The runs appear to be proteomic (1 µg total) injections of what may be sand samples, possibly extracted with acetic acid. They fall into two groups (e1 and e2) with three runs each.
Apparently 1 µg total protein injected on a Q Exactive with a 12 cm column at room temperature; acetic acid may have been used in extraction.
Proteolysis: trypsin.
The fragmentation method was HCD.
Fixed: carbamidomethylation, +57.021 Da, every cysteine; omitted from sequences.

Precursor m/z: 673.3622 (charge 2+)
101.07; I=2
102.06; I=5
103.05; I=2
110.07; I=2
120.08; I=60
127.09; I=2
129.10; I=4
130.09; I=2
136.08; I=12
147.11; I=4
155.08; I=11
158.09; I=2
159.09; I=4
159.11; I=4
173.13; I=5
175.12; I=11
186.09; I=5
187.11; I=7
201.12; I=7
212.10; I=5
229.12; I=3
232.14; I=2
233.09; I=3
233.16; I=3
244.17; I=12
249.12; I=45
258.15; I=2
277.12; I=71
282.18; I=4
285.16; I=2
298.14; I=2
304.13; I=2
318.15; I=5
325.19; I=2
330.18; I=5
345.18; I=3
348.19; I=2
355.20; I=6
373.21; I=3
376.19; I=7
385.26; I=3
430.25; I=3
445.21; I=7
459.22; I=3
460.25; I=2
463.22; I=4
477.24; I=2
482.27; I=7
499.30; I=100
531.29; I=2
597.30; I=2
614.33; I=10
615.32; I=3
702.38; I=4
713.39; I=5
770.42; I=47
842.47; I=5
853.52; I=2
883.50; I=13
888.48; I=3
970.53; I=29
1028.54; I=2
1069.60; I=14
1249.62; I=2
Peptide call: FEVSLGVDPNIR
Est. probability: 99%
Chemical formula: C60H96N16O19
Calculated mass: 1344.7038 Da
Cleavages seen: 8 of 11
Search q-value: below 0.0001
Neutral mass: 1344.710 Da
Annotation:
101.07; I=2 unknown
102.06; I=5 immonium E
103.05; I=2 unknown
110.07; I=2 unknown
120.08; I=60 immonium F
127.09; I=2 unknown
129.10; I=4 unknown
130.09; I=2 unknown
136.08; I=12 unknown
147.11; I=4 unknown
155.08; I=11 unknown
158.09; I=2 y1-NH3
159.09; I=4 unknown
159.11; I=4 internal-VS-CO
173.13; I=5 internal-SL-CO
175.12; I=11 y1
186.09; I=5 unknown
187.11; I=7 internal-VS
201.12; I=7 internal-SL
212.10; I=5 internal-PN
229.12; I=3 internal-EV
232.14; I=2 unknown
233.09; I=3 unknown
233.16; I=3 unknown
244.17; I=12 unknown
249.12; I=45 a2
258.15; I=2 internal-SLG
277.12; I=71 b2
282.18; I=4 unknown
285.16; I=2 unknown
298.14; I=2 unknown
304.13; I=2 unknown
318.15; I=5 unknown
325.19; I=2 internal-PNI
330.18; I=5 unknown
345.18; I=3 unknown
348.19; I=2 a3
355.20; I=6 unknown
373.21; I=3 unknown
376.19; I=7 b3
385.26; I=3 unknown
430.25; I=3 unknown
445.21; I=7 b4-H2O
459.22; I=3 unknown
460.25; I=2 unknown
463.22; I=4 b4
477.24; I=2 unknown
482.27; I=7 y4-NH3
499.30; I=100 y4
531.29; I=2 unknown
597.30; I=2 y5-NH3
614.33; I=10 y5
615.32; I=3 unknown
702.38; I=4 unknown
713.39; I=5 y6
770.42; I=47 y7
842.47; I=5 unknown
853.52; I=2 unknown
883.50; I=13 y8
888.48; I=3 unknown
970.53; I=29 y9
1028.54; I=2 unknown
1069.60; I=14 y10
1249.62; I=2 unknown